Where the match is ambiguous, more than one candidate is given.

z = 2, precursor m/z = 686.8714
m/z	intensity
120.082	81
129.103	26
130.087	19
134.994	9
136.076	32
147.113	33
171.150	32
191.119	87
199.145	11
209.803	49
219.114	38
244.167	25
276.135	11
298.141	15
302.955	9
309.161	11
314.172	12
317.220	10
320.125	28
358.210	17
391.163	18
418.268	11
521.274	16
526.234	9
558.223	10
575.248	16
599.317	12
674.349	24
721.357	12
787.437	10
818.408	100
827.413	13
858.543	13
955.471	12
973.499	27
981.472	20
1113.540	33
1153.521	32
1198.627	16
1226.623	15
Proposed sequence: (+27.99)-VSVREPMQTGIK
Conf.: favoured, 70%
Competing matches: VS(+27.99)VREPMQTGIK, outside chance, 10%
The fragments leave the site open.
Observed mass: 1371.728 Da
Assigned peaks under the best match: 147.113 y1, 1113.540 b10, 129.103 y1-18, 130.087 y1-17, 1198.627 a11, 1226.623 b11, 827.413 b7, 599.317 b5, 314.172 b3, 955.471 b8, 418.268 y4, 317.220 y3

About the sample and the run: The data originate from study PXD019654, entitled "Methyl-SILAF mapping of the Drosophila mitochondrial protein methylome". The biological source of the sample is Drosophila melanogaster. Proteins were cut into peptides with trypsin. Fragmented by HCD.